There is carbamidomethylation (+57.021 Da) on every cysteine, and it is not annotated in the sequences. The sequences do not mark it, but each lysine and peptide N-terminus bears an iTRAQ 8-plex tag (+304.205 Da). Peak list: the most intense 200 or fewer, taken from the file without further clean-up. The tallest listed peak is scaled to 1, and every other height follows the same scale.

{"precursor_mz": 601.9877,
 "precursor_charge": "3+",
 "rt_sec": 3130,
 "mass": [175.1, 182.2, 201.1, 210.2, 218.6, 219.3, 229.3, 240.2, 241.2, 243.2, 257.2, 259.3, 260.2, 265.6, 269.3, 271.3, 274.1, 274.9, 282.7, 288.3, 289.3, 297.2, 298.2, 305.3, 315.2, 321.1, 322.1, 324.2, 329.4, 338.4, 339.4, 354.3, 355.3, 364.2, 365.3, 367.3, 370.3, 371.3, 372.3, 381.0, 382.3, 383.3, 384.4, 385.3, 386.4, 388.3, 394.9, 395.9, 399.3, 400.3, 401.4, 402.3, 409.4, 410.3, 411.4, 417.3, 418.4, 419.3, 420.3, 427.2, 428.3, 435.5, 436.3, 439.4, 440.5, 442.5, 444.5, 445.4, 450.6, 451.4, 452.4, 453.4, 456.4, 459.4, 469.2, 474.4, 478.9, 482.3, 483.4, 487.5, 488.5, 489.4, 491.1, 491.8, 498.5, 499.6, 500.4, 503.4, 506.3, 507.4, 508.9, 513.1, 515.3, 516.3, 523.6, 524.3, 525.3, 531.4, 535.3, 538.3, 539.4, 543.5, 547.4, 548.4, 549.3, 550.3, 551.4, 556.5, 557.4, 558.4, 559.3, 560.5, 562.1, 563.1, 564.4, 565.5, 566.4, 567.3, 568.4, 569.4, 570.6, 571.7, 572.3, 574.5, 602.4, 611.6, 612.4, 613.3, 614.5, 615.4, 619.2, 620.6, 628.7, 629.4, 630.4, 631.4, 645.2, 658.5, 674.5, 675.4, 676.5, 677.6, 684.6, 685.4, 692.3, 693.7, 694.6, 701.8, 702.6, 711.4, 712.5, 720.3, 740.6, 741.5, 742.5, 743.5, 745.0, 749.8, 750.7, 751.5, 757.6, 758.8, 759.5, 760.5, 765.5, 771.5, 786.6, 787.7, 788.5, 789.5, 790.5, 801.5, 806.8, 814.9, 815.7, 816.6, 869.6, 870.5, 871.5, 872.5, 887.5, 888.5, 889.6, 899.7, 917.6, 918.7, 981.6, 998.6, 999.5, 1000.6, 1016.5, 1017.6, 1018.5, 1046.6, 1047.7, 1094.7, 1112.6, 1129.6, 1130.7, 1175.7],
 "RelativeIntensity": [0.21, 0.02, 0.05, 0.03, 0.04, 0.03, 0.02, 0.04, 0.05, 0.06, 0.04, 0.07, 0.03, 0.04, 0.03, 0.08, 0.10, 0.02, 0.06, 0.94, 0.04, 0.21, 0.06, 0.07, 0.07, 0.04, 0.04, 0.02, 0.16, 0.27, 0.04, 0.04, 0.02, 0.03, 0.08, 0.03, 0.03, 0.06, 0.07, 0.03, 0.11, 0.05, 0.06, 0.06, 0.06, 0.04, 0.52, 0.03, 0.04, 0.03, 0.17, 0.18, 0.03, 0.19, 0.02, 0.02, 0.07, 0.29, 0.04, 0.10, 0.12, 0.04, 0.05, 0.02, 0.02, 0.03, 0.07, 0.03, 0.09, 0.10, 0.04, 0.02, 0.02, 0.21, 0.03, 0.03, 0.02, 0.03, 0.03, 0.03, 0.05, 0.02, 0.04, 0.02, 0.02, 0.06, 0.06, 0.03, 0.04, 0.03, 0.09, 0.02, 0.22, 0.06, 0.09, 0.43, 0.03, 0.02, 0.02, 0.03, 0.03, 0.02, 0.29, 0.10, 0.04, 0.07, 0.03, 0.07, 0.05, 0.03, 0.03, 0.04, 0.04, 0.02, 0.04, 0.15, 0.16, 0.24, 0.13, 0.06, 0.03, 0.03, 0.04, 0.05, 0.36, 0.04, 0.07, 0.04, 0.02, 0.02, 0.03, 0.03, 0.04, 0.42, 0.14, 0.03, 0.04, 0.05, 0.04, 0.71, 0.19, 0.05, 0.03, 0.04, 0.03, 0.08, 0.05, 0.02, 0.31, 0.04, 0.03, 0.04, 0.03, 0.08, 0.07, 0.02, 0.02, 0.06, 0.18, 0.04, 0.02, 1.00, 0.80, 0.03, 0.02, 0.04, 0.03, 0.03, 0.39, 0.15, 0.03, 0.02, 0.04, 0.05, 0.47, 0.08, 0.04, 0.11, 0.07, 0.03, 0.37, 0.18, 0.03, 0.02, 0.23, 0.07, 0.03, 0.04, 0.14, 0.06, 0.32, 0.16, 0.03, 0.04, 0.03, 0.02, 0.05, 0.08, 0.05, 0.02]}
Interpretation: NQQLEEENNLLR
Confidence in the match: high, 99%
Chemical formula: C68[13C]7H126N23[15N]O27
Calculated mass: 1802.9429 Da
Bonds covered: 10 of 11
Order not shown by the fragments: none
Peak annotations:
175.1 → y1+
288.3 → y2+
401.4 → y3+
629.4 → y5+
887.5 → y7+
1016.5 → y8+
508.9 → y8++
1129.6 → y9+
565.5 → y9++
419.3 → b1+
547.4 → b2+
675.4 → b3+
338.4 → b3++
788.5 → b4+
394.9 → b4++
917.6 → b5+
459.4 → b5++
1046.6 → b6+
1175.7 → b7+
702.6 → b9++
758.8 → b10++
815.7 → b11++
870.5 → y7-NH3+
999.5 → y8-NH3+
420.3 → b1+ 13C
548.4 → b2+ 13C
630.4 → y5+ 13C
676.5 → b3+ 13C
789.5 → b4+ 13C
871.5 → y7-NH3+ 13C
888.5 → y7+ 13C
918.7 → b5+ 13C
1000.6 → y8-NH3+ 13C
1017.6 → y8+ 13C
1047.7 → b6+ 13C
1130.7 → y9+ 13C

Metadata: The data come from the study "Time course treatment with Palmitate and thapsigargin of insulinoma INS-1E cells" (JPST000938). Sampled organism(s): Rattus rattus. Conditions of this sample: material: INS-1E insulinoma cells; strain: INS-1E. The digesting enzyme was trypsin. The peptide ions were fragmented by CID; the mass spectrometer was LTQ Orbitrap Velos. Fragment masses are of low resolution, good to about 0.5 m/z.